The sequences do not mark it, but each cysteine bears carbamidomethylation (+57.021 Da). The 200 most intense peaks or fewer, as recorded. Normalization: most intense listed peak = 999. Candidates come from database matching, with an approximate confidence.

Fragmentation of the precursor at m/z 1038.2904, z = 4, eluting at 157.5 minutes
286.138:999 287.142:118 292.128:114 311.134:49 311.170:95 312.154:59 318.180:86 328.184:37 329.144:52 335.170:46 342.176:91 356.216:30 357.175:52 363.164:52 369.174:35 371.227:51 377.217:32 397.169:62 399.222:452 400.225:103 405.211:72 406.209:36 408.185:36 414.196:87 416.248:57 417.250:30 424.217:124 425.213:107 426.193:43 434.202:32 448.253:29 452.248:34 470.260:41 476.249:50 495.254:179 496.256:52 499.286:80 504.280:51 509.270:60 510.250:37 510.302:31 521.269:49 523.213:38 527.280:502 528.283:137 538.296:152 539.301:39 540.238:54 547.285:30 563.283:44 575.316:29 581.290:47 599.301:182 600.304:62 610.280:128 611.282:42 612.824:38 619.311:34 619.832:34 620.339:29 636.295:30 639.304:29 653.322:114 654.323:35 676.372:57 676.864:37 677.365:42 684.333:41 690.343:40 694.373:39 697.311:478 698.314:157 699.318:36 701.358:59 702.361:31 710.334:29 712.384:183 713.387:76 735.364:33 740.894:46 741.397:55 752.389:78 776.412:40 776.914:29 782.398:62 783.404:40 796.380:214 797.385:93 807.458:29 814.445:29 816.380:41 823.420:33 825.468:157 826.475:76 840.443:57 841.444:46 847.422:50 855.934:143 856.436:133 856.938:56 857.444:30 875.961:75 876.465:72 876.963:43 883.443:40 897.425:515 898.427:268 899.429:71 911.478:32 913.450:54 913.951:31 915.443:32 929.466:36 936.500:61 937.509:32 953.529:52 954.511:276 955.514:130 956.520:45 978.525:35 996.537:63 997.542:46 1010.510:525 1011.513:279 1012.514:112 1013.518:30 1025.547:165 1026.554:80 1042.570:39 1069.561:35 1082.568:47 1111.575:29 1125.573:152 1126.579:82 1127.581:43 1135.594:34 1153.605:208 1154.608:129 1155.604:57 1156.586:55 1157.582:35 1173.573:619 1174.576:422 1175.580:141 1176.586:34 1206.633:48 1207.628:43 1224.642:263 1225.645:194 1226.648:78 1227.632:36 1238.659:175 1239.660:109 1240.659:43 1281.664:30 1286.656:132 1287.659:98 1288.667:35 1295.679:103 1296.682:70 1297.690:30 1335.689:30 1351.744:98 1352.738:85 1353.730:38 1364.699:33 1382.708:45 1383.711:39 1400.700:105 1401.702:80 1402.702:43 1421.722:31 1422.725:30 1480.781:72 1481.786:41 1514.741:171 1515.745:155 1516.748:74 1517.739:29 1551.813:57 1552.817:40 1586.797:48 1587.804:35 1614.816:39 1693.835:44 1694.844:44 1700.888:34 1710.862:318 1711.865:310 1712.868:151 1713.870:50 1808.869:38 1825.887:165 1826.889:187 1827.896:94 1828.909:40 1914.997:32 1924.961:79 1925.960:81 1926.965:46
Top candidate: DGLLQPGTTLELLEAQAASGFIVDPVNNLYLTVSDAYNK
Confidence: very high
Runners-up: none found
Mods: none
Formula: C186H293N45O62
Explained intensity: 70%
Protein match: Desmoplakin b (LOC115591463, A0A671W225)
Species: Sparus aurata
Residues the ladder does not order: D1-L3, P6-T8, Q16-I22, P25-V26, Y37-K39
Matched peaks: 424.217 [y3] | 495.254 [y4] | 610.280 [y5] | 697.311 [y6] | 796.380 [y7] | 897.425 [y8] | 1010.510 [y9] | 1173.573 [y10] | 1286.656 [y11] | 1400.700 [y12] | 1514.741 [y13] | 1710.862 [y15] | 855.934 [y15^2+] | 1825.887 [y16] | 913.450 [y16^2+] | 1924.961 [y17] | 286.138 [b3] | 399.222 [b4] | 527.280 [b5] | 782.398 [b8] | 883.443 [b9] | 996.537 [b10] | 1125.573 [b11] | 1238.659 [b12] | 1351.744 [b13] | 1480.781 [b14] | 1551.813 [b15] | 406.209 [y3-H2O] | 1693.835 [y15-NH3] | 847.422 [y15-NH3^2+] | 1808.869 [y16-NH3] | 509.270 [b5-H2O] | 510.250 [b5-NH3] | 978.525 [b10-H2O] | 371.227 [a4] | 499.286 [a5] | 292.128 [int. SGF] | 311.134 [int. EAQ-H2O] | 311.170 [int. PVN] | 312.154 [int. VDP] | 318.180 [int. GFI] | 328.184 [int. IVD] | 329.144 [int. EAQ] | 342.176 [int. NNL] | 356.216 [int. LEL] | 357.175 [int. PGTT] | 363.164 [int. ASGF] | 405.211 [int. SGFI] | 417.250 [int. GFIV] | 425.213 [int. PVNN] | 426.193 [int. DPVN] | 470.260 [int. PGTTL] | 504.280 [int. NLYL] | 538.296 [int. PVNNL] | 599.301 [int. PGTTLE] | 701.358 [int. PVNNLY] | 287.142 [b3 13C] | 400.225 [b4 13C] | 496.256 [y4 13C] | 528.283 [b5 13C] | 539.301 [int. PVNNL 13C] | 600.304 [int. PGTTLE 13C] | 611.282 [y5 13C] | 698.314 [y6 13C] | 699.318 [y6 13C2] | 702.361 [int. PVNNLY 13C] | 783.404 [b8 13C] | 797.385 [y7 13C] | 856.436 [y15^2+ 13C] | 856.938 [y15^2+ 13C2] | 857.444 [y15^2+ 13C3] | 898.427 [y8 13C] | 899.429 [y8 13C2] | 913.951 [y16^2+ 13C] | 997.542 [b10 13C] | 1011.513 [y9 13C] | 1012.514 [y9 13C2] | 1013.518 [y9 13C3] | 1126.579 [b11 13C] | 1127.581 [b11 13C2] | 1174.576 [y10 13C] | 1175.580 [y10 13C2] | 1176.586 [y10 13C3] | 1239.660 [b12 13C] | 1240.659 [b12 13C2] | 1287.659 [y11 13C] | 1288.667 [y11 13C2] | 1352.738 [b13 13C] | 1353.730 [b13 13C2] | 1401.702 [y12 13C] | 1402.702 [y12 13C2] | 1481.786 [b14 13C] | 1515.745 [y13 13C] | 1516.748 [y13 13C2] | 1517.739 [y13 13C3] | 1552.817 [b15 13C] | 1694.844 [y15-NH3 13C] | 1711.865 [y15 13C] | 1712.868 [y15 13C2] | 1713.870 [y15 13C3] | 1826.889 [y16 13C] | 1827.896 [y16 13C2] | 1828.909 [y16 13C3] | 1925.960 [y17 13C] | 1926.965 [y17 13C2]

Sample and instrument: Sample source (organism): Sparus aurata. Conditions of this sample: material: skin mucus; treatment: hypoxia. Proteolysis was carried out with trypsin. The measurements were made on Q Exactive.